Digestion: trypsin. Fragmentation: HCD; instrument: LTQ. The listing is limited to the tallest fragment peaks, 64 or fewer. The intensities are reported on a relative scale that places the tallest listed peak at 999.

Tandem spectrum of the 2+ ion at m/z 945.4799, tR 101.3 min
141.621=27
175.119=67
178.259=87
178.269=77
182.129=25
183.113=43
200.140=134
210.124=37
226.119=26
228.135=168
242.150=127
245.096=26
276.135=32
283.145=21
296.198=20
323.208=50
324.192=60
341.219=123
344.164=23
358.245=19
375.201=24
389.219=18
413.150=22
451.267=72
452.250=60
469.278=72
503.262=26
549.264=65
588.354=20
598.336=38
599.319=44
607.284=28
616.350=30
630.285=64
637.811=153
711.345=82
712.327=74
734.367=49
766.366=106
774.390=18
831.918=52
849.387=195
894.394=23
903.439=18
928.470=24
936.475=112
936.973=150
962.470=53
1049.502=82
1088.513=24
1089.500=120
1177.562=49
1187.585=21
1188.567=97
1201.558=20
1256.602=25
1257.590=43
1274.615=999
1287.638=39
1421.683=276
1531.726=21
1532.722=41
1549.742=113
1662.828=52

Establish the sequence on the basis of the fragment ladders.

The precursor's neutral mass is 1888.945 Da, given m/z 945.4799 and charge 2+.

y ladder from the C-terminus, baseline water + proton = 19.018:
y1 175.119: +156.101 = R
y3 375.201: +200.082 = a gap that could be A + E
y5 549.264: +174.063 = possibly S + S
y6 712.327: +163.063 = Y
y7 849.387: +137.060 = H
y8 962.470: +113.083 = L/I
y9 1049.502: +87.032 = S
y10 1177.562: +128.060 = Q
y11 1274.615: +97.053 = P
y12 1421.683: +147.068 = F
y13 1549.742: +128.059 = Q
y14 1662.828: +113.086 = L/I
From: last y ion; to: whole peptide (MH+); difference: 227.12 = a gap that could be A + R, or L/I + N, or Q + V

b series read N-terminus first; origin at a proton (1.007):
b2 228.135: +227.128 = a gap that could be A + R, or L/I + N, or Q + V
b3 341.219: +113.084 = L/I
b4 469.278: +128.059 = Q
b5 616.350: +147.072 = F

Partial sequence: [227.128 Da]LQFPQSLHY[174.063 Da][200.082 Da]R. Read L as L or I.

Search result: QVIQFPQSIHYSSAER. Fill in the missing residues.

227.128 = QV (calculated 227.127)
174.063 = SS (calculated 174.064)
200.082 = AE (calculated 200.080)
The whole peptide comes to 1888.943 Da, against 1888.945 measured.

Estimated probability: 99%
Peak annotations:
* 1274.62 = y11
* 1421.68 = y12
* 849.39 = y7
* 228.14 = b2
* 637.81 = y11++
* 936.97 = parent-NH3++
* 200.14 = a2
* 242.15 = internal IQ
* 341.22 = b3
* 1549.74 = y13
* 936.48 = parent-H2O++
* 766.37 = y13-H2O++
* 1049.50 = y9
* 711.35 = y12++
* 712.33 = y6
* 451.27 = b4-H2O
* 469.28 = b4
* 175.12 = y1
* 549.26 = y5
* 324.19 = b3-NH3
* 452.25 = b4-NH3
* 962.47 = y8
* 831.92 = y14++
* 1662.83 = y14
* 323.21 = b3-H2O
* 1177.56 = y10
* 599.32 = b5-NH3
* 1257.59 = y11-NH3
* 1532.72 = y13-NH3
* 598.34 = b5-H2O
* 210.12 = b2-H2O
* 276.14 = internal QF
* 616.35 = b5
* 226.12 = internal PQ
* 1256.60 = y11-H2O
* 375.20 = y3
* 1531.73 = y13-H2O
* 588.35 = a5
* 389.22 = internal IQF